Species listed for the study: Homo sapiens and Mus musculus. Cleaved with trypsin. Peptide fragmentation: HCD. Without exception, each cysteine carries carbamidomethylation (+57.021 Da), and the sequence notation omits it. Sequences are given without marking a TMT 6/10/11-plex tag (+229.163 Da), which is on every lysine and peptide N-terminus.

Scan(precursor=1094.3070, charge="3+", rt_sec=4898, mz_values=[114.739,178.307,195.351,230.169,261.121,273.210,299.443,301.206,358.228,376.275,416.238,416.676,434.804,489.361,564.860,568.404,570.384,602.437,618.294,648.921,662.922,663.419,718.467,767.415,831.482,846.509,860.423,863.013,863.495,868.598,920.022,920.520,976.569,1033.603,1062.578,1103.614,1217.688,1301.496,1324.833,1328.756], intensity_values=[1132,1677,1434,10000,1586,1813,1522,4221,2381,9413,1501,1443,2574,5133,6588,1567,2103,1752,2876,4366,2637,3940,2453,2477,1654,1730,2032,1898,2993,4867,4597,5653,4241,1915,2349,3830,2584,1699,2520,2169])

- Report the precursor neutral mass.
  Subtract 1.00728 from the m/z and multiply the result by 3: 3279.899 Da.

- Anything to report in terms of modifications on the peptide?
  Modifications to report: none.

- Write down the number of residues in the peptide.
  Residue count: 23.

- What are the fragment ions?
  - cleaved tag, 230.17
- int PY, 261.12
- a(1), 273.21
- b(1), 301.21
- y(1), 376.28
- b(4)^2, 434.80
- y(2), 489.36
- b(6)^2, 564.86
- int PLK, 568.40
- b(8)^2, 662.92
- b(8)^2+i, 663.42
- y(4), 718.47
- y(5), 846.51
- b(12)^2, 863.01
- b(4), 868.60
- b(13)^2, 920.02
- b(13)^2+i, 920.52
- b(14)^2, 976.57
- y(7), 1103.61
- b(8), 1324.83

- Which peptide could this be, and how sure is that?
  APLKPYPVPTSDNILIQEQTQLK 0.99

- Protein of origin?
  Isoleucine--tRNA ligase, cytoplasmic (Iars1, Q8BU30, Mus musculus), residues 1039 to 1061.

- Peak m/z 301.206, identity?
  m/z 301.206 is b(1): the first residue (A), charge 1+.